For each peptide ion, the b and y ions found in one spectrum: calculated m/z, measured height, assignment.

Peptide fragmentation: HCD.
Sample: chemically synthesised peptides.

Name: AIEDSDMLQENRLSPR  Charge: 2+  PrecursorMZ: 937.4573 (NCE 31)
• 175.119 — 11 "y1";
• 185.128 — 10 "b2";
• 272.172 — 12 "y2";
• 359.204 — 9 "y3";
• 472.288 — 8 "y4";
• 556.812 — 4 "y9++";
• 622.332 — 100 "y10++";
• 631.257 — 5 "b6";
• 723.362 — 99 "y12++";
• 742.432 — 12 "y6";
• 762.297 — 5 "b7";
• 780.875 — 17 "y13++";
• 845.397 — 3 "y14++"

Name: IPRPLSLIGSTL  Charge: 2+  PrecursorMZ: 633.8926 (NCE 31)
• 132.102 — 20 "y1";
• 233.150 — 80 "y2";
• 320.182 — 10 "y3";
• 367.245 — 8 "b3";
• 389.253 — 13 "b7++";
• 474.305 — 19 "b9++";
• 490.287 — 9 "y5";
• 664.414 — 26 "b6";
• 777.498 — 100 "b7";
• 890.582 — 94 "b8";
• 947.604 — 66 "b9";
• 1034.636 — 64 "b10";
• 1135.683 — 10 "b11"

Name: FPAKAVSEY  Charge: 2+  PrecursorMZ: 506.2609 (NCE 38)
• 182.081 — 100 "y1";
• 245.128 — 18 "b2";
• 311.124 — 3 "y2";
• 316.166 — 7 "b3";
• 398.156 — 5 "y3";
• 432.727 — 12 "y8++";
• 444.261 — 7 "b4";
• 515.298 — 18 "b5";
• 614.366 — 7 "b6";
• 696.356 — 12 "y6";
• 701.398 — 7 "b7";
• 767.393 — 19 "y7";
• 830.441 — 3 "b8";
• 864.446 — 10 "y8"

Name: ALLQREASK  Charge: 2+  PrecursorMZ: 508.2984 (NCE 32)
• 147.113 — 100 "y1";
• 185.128 — 14 "b2";
• 234.145 — 41 "y2";
• 305.182 — 21 "y3";
• 359.696 — 9 "y6++";
• 416.238 — 9 "y7++";
• 590.326 — 17 "y5";
• 718.384 — 42 "y6"

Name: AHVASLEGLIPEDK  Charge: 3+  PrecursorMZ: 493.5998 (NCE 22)
• 147.113 — 1 "y1";
• 209.103 — 2 "b2";
• 244.621 — 6 "y4++";
• 262.140 — 7 "y2";
• 290.166 — 1 "b6++";
• 301.163 — 8 "y5++";
• 308.172 — 3 "b3";
• 354.687 — 5 "b7++";
• 357.705 — 1 "y6++";
• 379.209 — 3 "b4";
• 383.198 — 8 "b8++";
• 386.216 — 2 "y7++";
• 391.182 — 1 "y3";
• 439.740 — 12 "b9++";
• 450.737 — 1 "y8++";
• 466.241 — 7 "b5";
• 488.235 — 100 "y4";
• 496.282 — 2 "b10++";
• 579.325 — 12 "b6";
• 601.319 — 26 "y5";
• 708.367 — 8 "b7";
• 714.403 — 3 "y6";
• 765.389 — 36 "b8";
• 771.425 — 21 "y7";
• 878.473 — 35 "b9";
• 900.467 — 3 "y8";
• 991.557 — 2 "b10"

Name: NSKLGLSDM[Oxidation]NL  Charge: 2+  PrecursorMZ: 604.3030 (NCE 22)
• 132.102 — 6 "y1";
• 202.082 — 31 "b2";
• 246.145 — 47 "y2";
• 330.177 — 27 "b3";
• 393.180 — 25 "y3";
• 408.217 — 3 "b8++";
• 443.261 — 46 "b4";
• 481.734 — 26 "b9++";
• 500.283 — 24 "b5";
• 503.766 — 5 "y9++";
• 508.207 — 23 "y4";
• 538.756 — 100 "b10++";
• 547.282 — 25 "y10++";
• 595.239 — 31 "y5";
• 613.367 — 90 "b6";
• 700.399 — 25 "b7";
• 708.323 — 17 "y6";
• 765.345 — 36 "y7";
• 815.426 — 25 "b8";
• 878.429 — 43 "y8";
• 962.461 — 48 "b9";
• 1006.524 — 36 "y9";
• 1076.504 — 13 "b10";
• 1093.556 — 5 "y10"

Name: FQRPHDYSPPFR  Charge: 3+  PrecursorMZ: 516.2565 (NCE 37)
• 175.119 — 41 "y1";
• 210.124 — 2 "y3++";
• 216.621 — 1 "b3++";
• 258.650 — 22 "y4++";
• 276.134 — 8 "b2";
• 302.166 — 6 "y5++";
• 322.187 — 4 "y2";
• 333.677 — 17 "b5++";
• 391.191 — 72 "b6++";
• 419.240 — 48 "y3";
• 432.235 — 18 "b3";
• 472.722 — 9 "b7++";
• 509.741 — 3 "y8++";
• 516.293 — 100 "y4";
• 529.288 — 4 "b4";
• 558.267 — 3 "y9++";
• 603.325 — 50 "y5";
• 636.318 — 14 "y10++";
• 666.347 — 14 "b5";
• 700.347 — 19 "y11++";
• 766.388 — 39 "y6";
• 781.374 — 25 "b6";
• 881.415 — 20 "y7";
• 944.437 — 2 "b7";
• 1018.474 — 2 "y8";
• 1031.469 — 3 "b8";
• 1115.527 — 6 "y9"

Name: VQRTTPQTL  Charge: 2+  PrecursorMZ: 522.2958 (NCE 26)
• 132.102 — 21 "y1";
• 228.134 — 6 "b2";
• 233.150 — 65 "y2";
• 342.195 — 5 "b6++";
• 361.208 — 2 "y3";
• 384.235 — 5 "b3";
• 406.225 — 33 "b7++";
• 456.749 — 69 "b8++";
• 458.261 — 31 "y4";
• 485.283 — 3 "b4";
• 559.309 — 3 "y5";
• 586.331 — 78 "b5";
• 811.442 — 100 "b7";
• 816.457 — 11 "y7";
• 944.516 — 4 "y8"

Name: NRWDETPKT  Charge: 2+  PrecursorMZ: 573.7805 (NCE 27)
• 120.066 — 2 "y1";
• 248.160 — 4 "y2";
• 271.151 — 3 "b2";
• 345.213 — 32 "y3";
• 351.154 — 1 "b5++";
• 401.678 — 4 "b6++";
• 446.261 — 7 "y4";
• 450.204 — 3 "b7++";
• 457.231 — 1 "b3";
• 514.251 — 6 "b8++";
• 572.258 — 21 "b4";
• 575.304 — 9 "y5";
• 690.330 — 1 "y6";
• 701.300 — 21 "b5";
• 802.348 — 100 "b6";
• 876.410 — 2 "y7";
• 899.401 — 1 "b7";
• 1027.496 — 2 "b8"

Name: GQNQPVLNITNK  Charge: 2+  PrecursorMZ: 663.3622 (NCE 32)
• 147.113 — 13 "y1";
• 186.087 — 35 "b2";
• 261.156 — 8 "y2";
• 300.130 — 16 "b3";
• 362.203 — 17 "y3";
• 428.189 — 8 "b4";
• 449.771 — 4 "y8++";
• 475.287 — 8 "y4";
• 589.330 — 16 "y5";
• 624.310 — 1 "b6";
• 702.414 — 17 "y6";
• 801.483 — 6 "y7";
• 898.536 — 100 "y8";
• 1026.594 — 4 "y9";
• 1140.637 — 9 "y10"

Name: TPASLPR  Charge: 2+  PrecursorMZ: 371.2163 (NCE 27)
• 175.119 — 2 "y1";
• 199.108 — 12 "b2";
• 270.145 — 4 "b3";
• 272.172 — 7 "y2";
• 320.692 — 100 "y6++";
• 357.177 — 1 "b4";
• 385.256 — 6 "y3";
• 470.261 — 1 "b5";
• 472.288 — 42 "y4";
• 543.325 — 70 "y5";
• 640.378 — 14 "y6"

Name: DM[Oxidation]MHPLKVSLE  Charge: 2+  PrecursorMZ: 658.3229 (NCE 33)
• 148.060 — 86 "y1";
• 261.145 — 66 "y2";
• 263.070 — 64 "b2";
• 348.177 — 14 "y3";
• 393.242 — 5 "y7++";
• 394.110 — 22 "b3";
• 435.204 — 9 "b7++";
• 447.245 — 9 "y4";
• 461.771 — 22 "y8++";
• 484.738 — 13 "b8++";
• 527.292 — 16 "y9++";
• 528.254 — 23 "b9++";
• 531.169 — 65 "b4";
• 575.340 — 24 "y5";
• 584.796 — 10 "b10++";
• 600.809 — 9 "y10++";
• 628.222 — 6 "b5";
• 688.424 — 13 "y6";
• 741.306 — 34 "b6";
• 785.477 — 100 "y7";
• 869.401 — 35 "b7";
• 922.536 — 20 "y8";
• 968.469 — 12 "b8";
• 1055.501 — 13 "b9"